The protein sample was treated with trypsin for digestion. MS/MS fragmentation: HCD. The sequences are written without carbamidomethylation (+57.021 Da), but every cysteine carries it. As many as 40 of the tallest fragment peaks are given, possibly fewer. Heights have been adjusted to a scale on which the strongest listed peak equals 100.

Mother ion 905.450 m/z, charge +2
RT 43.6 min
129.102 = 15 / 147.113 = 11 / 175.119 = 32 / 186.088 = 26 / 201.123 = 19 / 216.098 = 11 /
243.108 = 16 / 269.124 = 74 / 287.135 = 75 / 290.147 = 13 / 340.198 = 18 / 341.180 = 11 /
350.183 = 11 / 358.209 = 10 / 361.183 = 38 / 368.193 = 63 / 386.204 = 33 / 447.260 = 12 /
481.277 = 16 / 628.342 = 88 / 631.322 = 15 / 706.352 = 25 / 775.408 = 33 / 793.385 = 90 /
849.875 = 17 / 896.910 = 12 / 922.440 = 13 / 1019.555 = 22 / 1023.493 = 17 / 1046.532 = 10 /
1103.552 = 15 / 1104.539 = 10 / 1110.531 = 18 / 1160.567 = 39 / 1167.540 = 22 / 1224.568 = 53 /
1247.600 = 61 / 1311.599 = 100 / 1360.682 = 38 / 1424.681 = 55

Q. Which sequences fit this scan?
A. {"ANTVLSGGSTM(+15.99)FPGIADR": "90%"}

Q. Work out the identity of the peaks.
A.
175.119	y1
186.088	b2
201.123	internal TV
216.098	internal NT
269.124	b3-H2O
287.135	b3
290.147	y2
358.209	a4
361.183	y3
368.193	b4-H2O
386.204	b4
481.277	b5-H2O
628.342	y6
775.408	y7
922.440	y8
1023.493	y9
1046.532	y10-CH4SO
1103.552	y11-CH4SO
1110.531	y10
1160.567	y12-CH4SO
1167.540	y11
1224.568	y12
1247.600	y13-CH4SO
1311.599	y13
1360.682	y14-CH4SO
1424.681	y14

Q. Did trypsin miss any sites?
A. None.